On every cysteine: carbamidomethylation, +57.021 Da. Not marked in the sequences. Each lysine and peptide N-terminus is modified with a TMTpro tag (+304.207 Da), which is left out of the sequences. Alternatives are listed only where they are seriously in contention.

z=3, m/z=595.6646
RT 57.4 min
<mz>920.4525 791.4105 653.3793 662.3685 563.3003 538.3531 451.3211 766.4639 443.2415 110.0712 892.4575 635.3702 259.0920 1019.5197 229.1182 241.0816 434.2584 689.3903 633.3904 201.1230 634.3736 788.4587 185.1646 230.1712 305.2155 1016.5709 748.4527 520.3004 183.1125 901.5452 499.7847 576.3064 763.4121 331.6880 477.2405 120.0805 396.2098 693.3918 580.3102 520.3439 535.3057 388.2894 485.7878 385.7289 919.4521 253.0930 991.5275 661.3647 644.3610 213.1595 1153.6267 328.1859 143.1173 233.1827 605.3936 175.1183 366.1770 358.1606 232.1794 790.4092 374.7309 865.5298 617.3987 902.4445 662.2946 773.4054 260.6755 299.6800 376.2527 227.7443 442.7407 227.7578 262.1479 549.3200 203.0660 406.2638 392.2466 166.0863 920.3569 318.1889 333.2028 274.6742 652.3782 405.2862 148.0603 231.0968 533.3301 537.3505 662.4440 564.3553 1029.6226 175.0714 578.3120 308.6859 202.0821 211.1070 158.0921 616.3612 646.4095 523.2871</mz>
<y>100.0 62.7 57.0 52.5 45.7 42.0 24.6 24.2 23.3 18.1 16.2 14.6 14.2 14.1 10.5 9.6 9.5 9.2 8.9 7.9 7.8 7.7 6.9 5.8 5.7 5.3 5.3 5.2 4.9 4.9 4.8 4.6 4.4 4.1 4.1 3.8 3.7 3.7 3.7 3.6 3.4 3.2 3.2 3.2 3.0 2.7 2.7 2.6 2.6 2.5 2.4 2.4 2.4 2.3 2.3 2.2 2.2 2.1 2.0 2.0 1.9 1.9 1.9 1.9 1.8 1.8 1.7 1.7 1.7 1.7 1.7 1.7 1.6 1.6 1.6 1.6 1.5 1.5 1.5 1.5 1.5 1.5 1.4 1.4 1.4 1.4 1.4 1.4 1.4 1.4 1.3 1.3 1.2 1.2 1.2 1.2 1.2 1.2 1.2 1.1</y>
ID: EEVEEVLDSK [99%]
Modifications: only the fixed ones
Elemental formula: C65[13C]14H131N13[15N]4O28
Calculated mass: 1783.9701 Da
Share of listed intensity explained: 74%
Bond coverage: 9 of 9
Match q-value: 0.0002
Protein: Retinoic acid-induced protein 1 (RAI1, Q7Z5J4)
Protein's organism: Homo sapiens
What each peak is: y1 (451.3211); y2 (538.3531); y3 (653.3793); y4 (766.4639); y5 (865.5298); b1 (434.2584); b2 (563.3003); b3 (662.3685); b4 (791.4105); b5 (920.4525); b6 (1019.5197); y2-H2O (520.3439); y2-H2O++ (260.6755); y3-H2O (635.3702); y3-H2O++ (318.1889); y4-H2O (748.4527); y4-H2O++ (374.7309); b3-H2O (644.3610); b4-H2O (773.4054); b5-H2O (902.4445); a1 (406.2638); a2 (535.3057); a3 (634.3736); a4 (763.4121); a5 (892.4575); a6 (991.5275); int DS-CO (175.0714); int VL-CO (185.1646); int EV-CO (201.1230); int DS (203.0660); int EV-H2O (211.1070); int VL (213.1595); int EV (229.1182); int EE-CO (231.0968); int EE-H2O (241.0816); int EE (259.0920); int VLD (328.1859); int EVE (358.1606); intact tag (305.2155)
Probable co-eluting peptide: SQIHDIVLVGGSTR (3+, m/z 596.01): y1 (175.1183); y5 (477.2405); y6 (576.3064); b3 (633.3904); y7 (689.3903); y8 (788.4587); y9 (901.5452); y10 (1016.5709); y11 (1153.6267)

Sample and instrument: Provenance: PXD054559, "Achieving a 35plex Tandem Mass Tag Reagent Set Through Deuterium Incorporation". The sample was obtained from Homo sapiens. Sample conditions: material: cells. The protease here was trypsin. The experiment used HCD for fragmentation.